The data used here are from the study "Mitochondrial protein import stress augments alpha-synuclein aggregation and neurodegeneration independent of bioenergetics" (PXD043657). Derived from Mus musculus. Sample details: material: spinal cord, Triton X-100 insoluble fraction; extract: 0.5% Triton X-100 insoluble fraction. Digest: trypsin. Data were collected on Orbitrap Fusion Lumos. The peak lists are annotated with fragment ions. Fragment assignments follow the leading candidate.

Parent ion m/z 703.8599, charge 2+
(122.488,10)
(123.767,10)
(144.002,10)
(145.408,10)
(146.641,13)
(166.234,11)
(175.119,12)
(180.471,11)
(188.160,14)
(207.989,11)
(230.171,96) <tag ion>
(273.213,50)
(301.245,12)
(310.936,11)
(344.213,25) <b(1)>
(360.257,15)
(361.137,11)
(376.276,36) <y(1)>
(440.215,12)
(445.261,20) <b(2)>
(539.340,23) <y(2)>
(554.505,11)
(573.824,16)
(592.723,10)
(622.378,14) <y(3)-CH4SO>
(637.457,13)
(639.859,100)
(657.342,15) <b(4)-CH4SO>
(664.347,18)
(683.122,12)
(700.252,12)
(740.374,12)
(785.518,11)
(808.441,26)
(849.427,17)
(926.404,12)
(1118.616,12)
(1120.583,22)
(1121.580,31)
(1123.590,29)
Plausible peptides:
#1 [TMT6plex]-NTM[Oxidation]EM[Oxidation]YK[TMT6plex] (strong, 90%)
Modified residues: a TMT 6/10/11-plex tag on the N-terminus, oxidation on M3, oxidation on M5 and a TMT 6/10/11-plex tag on K7
Chemical formula: C54[13C]8H101N11[15N]2O19S2
Calculated mass: 1405.6987 Da
Mass error: +4.6 ppm
Share of listed intensity explained: 28%
Cleavages seen: 4 of 6
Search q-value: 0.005
Protein match: Catenin alpha-3 (Ctnna3, Q65CL1)
Protein's organism: Mus musculus